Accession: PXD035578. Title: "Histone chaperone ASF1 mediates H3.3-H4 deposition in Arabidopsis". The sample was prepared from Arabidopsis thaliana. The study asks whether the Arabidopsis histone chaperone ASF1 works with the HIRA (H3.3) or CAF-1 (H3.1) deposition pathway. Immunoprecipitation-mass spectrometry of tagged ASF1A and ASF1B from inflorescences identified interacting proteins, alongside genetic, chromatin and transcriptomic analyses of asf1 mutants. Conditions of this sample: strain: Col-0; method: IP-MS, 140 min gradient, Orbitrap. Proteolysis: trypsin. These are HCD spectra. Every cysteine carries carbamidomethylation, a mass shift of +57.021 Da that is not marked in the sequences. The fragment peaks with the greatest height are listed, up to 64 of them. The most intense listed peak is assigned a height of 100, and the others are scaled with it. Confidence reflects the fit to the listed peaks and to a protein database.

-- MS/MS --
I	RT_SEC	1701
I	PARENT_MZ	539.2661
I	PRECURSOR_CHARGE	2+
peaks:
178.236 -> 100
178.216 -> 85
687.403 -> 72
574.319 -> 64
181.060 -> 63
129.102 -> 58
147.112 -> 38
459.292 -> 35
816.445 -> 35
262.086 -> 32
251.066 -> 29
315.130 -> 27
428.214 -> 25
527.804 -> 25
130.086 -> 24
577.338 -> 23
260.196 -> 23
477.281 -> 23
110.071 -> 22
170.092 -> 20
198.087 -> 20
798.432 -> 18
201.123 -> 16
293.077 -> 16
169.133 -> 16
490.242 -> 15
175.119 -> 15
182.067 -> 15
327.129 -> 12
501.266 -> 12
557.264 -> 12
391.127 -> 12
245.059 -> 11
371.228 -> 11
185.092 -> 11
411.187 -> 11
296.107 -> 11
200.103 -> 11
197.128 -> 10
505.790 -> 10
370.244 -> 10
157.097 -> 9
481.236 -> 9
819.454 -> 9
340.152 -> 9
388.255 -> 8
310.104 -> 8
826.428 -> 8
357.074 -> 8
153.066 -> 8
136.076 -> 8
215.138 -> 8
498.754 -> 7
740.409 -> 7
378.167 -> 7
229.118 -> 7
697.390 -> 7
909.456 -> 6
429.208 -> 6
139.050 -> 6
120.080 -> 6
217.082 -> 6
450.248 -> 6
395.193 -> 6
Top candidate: NM[Oxidation]ELDQAIK
Posterior probability: 0.85
Alternatives: NM[Oxidation]ELDAQIK [0.10]
Two adjacent residues could be the other way round.
Theoretical neutral mass: 1076.5172 Da
Precursor mass error: +0.4 ppm
Matched intensity: 40%
Protein match: (thale cress) hypothetical protein (AT9943_LOCUS21364, A0A7G2FDR9)
Location: 2-10
Organism: Arabidopsis thaliana
Observed mass: 1076.518 Da
Peak identities, taking the likeliest candidate: {"129.102": "y1-H2O", "130.086": "y1-NH3", "147.112": "y1", "198.087": "b2-CH4SO", "245.059": "b2-NH3", "260.196": "y2", "262.086": "b2", "315.130": "int DQA", "327.129": "b3-CH4SO", "391.127": "b3", "428.214": "int LDQA", "459.292": "y4", "574.319": "y5", "687.403": "y6", "798.432": "y7-H2O", "816.445": "y7"}